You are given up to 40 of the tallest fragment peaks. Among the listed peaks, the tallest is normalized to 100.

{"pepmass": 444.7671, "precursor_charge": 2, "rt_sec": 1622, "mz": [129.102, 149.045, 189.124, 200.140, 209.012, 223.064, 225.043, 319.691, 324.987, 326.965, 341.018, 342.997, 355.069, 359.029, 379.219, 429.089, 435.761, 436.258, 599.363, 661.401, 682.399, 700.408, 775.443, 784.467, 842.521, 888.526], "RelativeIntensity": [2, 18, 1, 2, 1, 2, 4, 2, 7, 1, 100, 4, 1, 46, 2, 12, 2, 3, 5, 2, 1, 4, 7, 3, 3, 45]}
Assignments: [(189.124, "y2"), (661.401, "y6"), (599.363, "b5"), (700.408, "b6"), (379.219, "b7++"), (682.399, "b6-H2O"), (200.140, "a2"), (435.761, "precursor-H2O++"), (436.258, "precursor-NH3++"), (888.526, "precursor")]
First choice: NLRSKTGL
Chance of being right: 90%
Modified residues: none
Calculated monoisotopic mass: 887.5189 Da
Mass error: +0.9 ppm
Intensity explained: 24%
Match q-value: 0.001
Organism: Homo sapiens
Measured neutral mass: 887.520 Da

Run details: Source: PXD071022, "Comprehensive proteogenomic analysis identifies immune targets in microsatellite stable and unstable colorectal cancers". Taxonomy: Homo sapiens. The samples were not digested with a protease. Mass spectrometer used: Orbitrap Ascend.